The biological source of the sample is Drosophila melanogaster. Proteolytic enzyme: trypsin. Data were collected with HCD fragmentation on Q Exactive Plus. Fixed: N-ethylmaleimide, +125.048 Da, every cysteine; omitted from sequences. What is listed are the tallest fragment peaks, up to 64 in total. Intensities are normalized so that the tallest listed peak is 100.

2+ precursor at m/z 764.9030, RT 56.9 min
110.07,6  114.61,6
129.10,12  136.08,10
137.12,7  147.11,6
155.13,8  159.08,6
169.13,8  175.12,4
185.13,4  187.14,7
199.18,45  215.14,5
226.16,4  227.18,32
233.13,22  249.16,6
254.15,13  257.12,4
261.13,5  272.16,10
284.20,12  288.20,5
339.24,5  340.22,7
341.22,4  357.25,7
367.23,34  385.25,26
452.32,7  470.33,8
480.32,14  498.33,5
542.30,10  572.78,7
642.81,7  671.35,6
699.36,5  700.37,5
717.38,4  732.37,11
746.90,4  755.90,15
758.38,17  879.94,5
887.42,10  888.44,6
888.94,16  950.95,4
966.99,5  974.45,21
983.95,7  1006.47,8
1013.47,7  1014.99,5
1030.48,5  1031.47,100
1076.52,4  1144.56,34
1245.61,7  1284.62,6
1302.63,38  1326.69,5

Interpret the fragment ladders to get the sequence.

The uncharged mass of the precursor at m/z 764.9030 (2+) is 1527.791 Da.

y series, C-terminal end first, starting from the mass of water plus a proton (19.018):
y1 155.13: +136.11 = K(+8.01)
y2 226.16: +71.03 = A
y(n) 542.30: +316.14 = a gap (residues unknown)
y(n) 671.35: +129.05 = E
y(n) 758.38: +87.03 = S
y(n) 887.42: +129.04 = E
y(n) 974.45: +87.03 = S
y(n) 1031.47: +57.02 = G
y(n) 1144.56: +113.09 = L/I
y(n) 1245.61: +101.05 = T
y(n) 1302.63: +57.02 = G
MH+ - last y ion: 226.17 = a mass that would fit L/I + L/I

b ladder from the N-terminus, baseline proton = 1.007:
b2 227.18: +226.17 = a mass that would fit L/I + L/I
b3 284.20: +57.02 = G
b4 385.25: +101.05 = T
b5 498.33: +113.08 = L/I

Result: {226.17}GTLGSESE{316.14}AK[Label:13C(6)15N(2)], incomplete where a mass is shown. L = Leu or Ile.

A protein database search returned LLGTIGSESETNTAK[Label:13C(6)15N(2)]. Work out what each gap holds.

The gap of 226.17 is LL, calculated 226.168.
The gap of 316.14 is TNT, calculated 316.138.
Whole peptide: calculated 1527.787 Da, measured 1527.791.

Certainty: secure
Peak assignments: {"155.13": "y1", "226.16": "y2", "542.30": "y5", "671.35": "y6", "758.38": "y7", "887.42": "y8", "974.45": "y9", "1031.47": "y10", "1144.56": "y11", "572.78": "y11++", "1245.61": "y12", "1302.63": "y13", "227.18": "b2", "284.20": "b3", "385.25": "b4", "498.33": "b5", "137.12": "y1-H2O", "1013.47": "y10-H2O", "1284.62": "y13-H2O", "642.81": "y13-H2O++", "699.36": "y14-H2O++", "367.23": "b4-H2O", "480.32": "b5-H2O", "199.18": "a2", "357.25": "a4", "470.33": "a5", "755.90": "prec-H2O++", "159.08": "int GT", "187.14": "int TI-CO", "215.14": "int TI", "254.15": "int LGT-H2O", "272.16": "int LGT"}